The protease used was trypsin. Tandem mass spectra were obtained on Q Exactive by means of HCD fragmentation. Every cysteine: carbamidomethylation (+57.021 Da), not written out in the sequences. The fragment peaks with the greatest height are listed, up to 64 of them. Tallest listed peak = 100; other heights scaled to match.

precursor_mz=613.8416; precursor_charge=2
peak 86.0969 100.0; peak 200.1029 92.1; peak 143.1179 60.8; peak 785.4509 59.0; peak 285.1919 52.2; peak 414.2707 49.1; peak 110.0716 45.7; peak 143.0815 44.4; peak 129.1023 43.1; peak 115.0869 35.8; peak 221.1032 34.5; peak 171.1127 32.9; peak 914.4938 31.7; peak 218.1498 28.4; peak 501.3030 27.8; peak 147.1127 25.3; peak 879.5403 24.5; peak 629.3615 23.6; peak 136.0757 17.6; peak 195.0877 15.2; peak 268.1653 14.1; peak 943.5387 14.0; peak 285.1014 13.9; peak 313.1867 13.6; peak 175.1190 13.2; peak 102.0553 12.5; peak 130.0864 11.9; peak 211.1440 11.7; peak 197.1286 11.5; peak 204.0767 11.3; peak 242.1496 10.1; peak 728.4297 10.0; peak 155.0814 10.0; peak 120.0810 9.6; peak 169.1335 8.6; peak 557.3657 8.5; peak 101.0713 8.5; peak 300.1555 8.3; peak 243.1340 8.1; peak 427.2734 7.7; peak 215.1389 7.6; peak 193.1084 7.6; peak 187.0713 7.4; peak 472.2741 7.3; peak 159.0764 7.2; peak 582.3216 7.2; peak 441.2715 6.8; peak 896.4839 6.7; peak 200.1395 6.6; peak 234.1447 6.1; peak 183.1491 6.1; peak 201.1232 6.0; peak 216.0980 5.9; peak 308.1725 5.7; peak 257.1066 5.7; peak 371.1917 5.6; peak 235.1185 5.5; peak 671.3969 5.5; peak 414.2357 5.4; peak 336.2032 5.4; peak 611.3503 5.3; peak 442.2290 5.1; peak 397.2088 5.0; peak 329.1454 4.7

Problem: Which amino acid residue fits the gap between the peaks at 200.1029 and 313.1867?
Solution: The difference is 113.0838, which corresponds to leucine or isoleucine (L/I), residue mass 113.0841.

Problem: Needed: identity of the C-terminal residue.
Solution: Lysine [K].

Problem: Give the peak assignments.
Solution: 147.1127 is y1 | 218.1498 is y2 | 414.2707 is y4 | 501.3030 is y5 | 629.3615 is y6 | 728.4297 is y7 | 785.4509 is y8 | 914.4938 is y9 | 143.0815 is b2 | 200.1029 is b3 | 313.1867 is b4 | 442.2290 is b5 | 129.1023 is y1-H2O | 130.0864 is y1-NH3 | 200.1395 is y2-H2O | 201.1232 is y2-NH3 | 611.3503 is y6-H2O | 896.4839 is y9-H2O | 115.0869 is a2 | 285.1919 is a4 | 414.2357 is a5 | 143.1179 is internal-GL-CO | 159.0764 is internal-EG-CO | 169.1335 is internal-PV-CO | 171.1127 is internal-GL | 187.0713 is internal-EG | 197.1286 is internal-PV | 215.1389 is internal-LE-CO | 216.0980 is internal-QS | 242.1496 is internal-AGL | 243.1340 is internal-LE | 268.1653 is internal-PVA | 300.1555 is internal-GLE | 371.1917 is internal-AGLE | 86.0969 is immonium L/I | 101.0713 is immonium Q | 102.0553 is immonium E

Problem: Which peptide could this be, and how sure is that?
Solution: AAGLEGVQSPVAK
Reliability: 0.99